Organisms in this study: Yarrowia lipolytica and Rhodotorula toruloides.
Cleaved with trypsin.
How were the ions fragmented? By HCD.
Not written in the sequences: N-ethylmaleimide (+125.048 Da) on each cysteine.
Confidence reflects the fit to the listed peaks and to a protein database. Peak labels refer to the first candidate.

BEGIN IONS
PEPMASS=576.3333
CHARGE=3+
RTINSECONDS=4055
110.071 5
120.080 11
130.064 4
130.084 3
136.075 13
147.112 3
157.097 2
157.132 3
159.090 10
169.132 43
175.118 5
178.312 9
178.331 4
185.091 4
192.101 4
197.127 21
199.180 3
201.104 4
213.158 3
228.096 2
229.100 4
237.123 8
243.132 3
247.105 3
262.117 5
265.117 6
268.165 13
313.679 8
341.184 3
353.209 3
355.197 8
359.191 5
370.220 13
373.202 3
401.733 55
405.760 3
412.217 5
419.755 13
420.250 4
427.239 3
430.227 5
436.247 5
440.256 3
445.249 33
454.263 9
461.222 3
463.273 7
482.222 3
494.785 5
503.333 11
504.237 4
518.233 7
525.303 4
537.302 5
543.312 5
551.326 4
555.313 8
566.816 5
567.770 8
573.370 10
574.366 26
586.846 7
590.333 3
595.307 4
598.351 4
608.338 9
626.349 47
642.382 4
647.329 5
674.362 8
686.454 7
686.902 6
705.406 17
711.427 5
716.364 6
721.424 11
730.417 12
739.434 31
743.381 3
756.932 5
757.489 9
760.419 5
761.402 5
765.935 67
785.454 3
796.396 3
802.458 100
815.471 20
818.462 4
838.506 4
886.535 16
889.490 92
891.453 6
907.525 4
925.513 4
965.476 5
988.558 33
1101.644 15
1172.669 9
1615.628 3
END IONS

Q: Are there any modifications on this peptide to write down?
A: No, none.

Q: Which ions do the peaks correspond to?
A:
- 147.112: y1
- 503.333: y4
- 574.366: y5
- 705.406: y6
- 353.209: y6++
- 802.458: y7
- 401.733: y7++
- 889.490: y8
- 445.249: y8++
- 988.558: y9
- 494.785: y9++
- 1101.644: y10
- 551.326: y10++
- 1172.669: y11
- 586.846: y11++
- 686.902: y13++
- 730.417: y14++
- 765.935: y15++
- 815.471: y16++
- 197.127: b2
- 268.165: b3
- 355.197: b4
- 555.313: b6
- 626.349: b7
- 739.434: b8
- 838.506: b9
- 130.084: y1-NH3
- 436.247: y8-H2O++
- 756.932: y15-H2O++
- 537.302: b6-H2O
- 608.338: b7-H2O
- 721.424: b8-H2O
- 907.525: b10-H2O
- 169.132: a2
- 598.351: a7
- 157.097: int. SP-CO
- 185.091: int. SP
- 201.104: int. PM-CO
- 213.158: int. LV
- 229.100: int. PM
- 359.191: int. ASSL

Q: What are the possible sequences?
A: PVASSLALVSPMASLRK
Confidence: 99%